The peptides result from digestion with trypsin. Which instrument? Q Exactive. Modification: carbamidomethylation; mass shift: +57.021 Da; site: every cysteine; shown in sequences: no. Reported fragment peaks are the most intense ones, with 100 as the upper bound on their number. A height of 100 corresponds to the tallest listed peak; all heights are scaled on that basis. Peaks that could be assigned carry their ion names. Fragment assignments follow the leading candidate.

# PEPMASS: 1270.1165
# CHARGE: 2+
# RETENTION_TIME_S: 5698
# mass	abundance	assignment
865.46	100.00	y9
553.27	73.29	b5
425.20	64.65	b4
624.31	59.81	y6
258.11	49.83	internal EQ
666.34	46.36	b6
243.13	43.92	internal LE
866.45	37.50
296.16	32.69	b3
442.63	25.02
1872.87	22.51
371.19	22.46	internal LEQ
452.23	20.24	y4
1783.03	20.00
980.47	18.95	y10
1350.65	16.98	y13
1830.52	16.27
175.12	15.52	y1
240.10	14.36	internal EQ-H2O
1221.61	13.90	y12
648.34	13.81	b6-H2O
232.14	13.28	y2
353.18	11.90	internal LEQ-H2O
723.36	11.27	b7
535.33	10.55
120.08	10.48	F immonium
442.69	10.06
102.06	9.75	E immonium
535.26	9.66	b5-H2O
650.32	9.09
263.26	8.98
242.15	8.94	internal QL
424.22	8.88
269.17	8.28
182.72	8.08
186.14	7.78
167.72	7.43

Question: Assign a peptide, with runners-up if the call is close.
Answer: [Gln->pyro-Glu]-QALEQLGFTSMEQLDGAIATGYGR
Confidence: 0.99